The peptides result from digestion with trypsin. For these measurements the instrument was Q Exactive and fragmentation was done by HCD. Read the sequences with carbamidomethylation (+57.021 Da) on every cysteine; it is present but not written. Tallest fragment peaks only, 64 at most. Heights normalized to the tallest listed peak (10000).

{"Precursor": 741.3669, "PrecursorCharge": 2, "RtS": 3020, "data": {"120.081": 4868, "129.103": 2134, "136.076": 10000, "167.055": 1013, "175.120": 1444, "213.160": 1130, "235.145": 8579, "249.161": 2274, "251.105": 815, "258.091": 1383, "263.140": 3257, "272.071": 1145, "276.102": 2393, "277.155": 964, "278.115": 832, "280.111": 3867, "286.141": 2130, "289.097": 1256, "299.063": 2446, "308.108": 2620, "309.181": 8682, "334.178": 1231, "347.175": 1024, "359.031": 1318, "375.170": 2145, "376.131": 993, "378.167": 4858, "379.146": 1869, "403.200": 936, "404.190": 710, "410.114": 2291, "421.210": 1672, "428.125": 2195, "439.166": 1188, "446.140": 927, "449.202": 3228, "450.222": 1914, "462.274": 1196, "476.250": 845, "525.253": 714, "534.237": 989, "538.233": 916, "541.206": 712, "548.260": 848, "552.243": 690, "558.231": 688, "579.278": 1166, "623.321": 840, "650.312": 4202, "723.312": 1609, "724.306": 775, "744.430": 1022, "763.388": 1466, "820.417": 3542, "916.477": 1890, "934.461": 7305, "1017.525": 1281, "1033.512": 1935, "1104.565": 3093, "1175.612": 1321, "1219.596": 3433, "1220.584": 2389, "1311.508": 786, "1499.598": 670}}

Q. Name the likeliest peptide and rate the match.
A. YVDAVNGIAESSTR
Estimated probability: 0.99

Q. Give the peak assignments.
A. y1+ (175.120), y5+ (579.278), y6+ (650.312), y7+ (763.388), y8+ (820.417), y9+ (934.461), y11+ (1104.565), y12+ (1219.596), b2+ (263.140), b3+ (378.167), b4+ (449.202), a2+ (235.145), a4+ (421.210), internal VDA (286.141), imm Y (136.076)

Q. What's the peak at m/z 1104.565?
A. Identity of m/z 1104.565: y11+ - the last 11 residues (AVNGIAESSTR), charge 1+.

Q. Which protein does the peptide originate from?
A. RAF-like serine/threonine-protein kinase PRAF (PRAF, A0A2R6XIK6), residues 289 to 302.

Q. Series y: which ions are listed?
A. y1, y5, y6, y7, y8, y9, y11 and y12.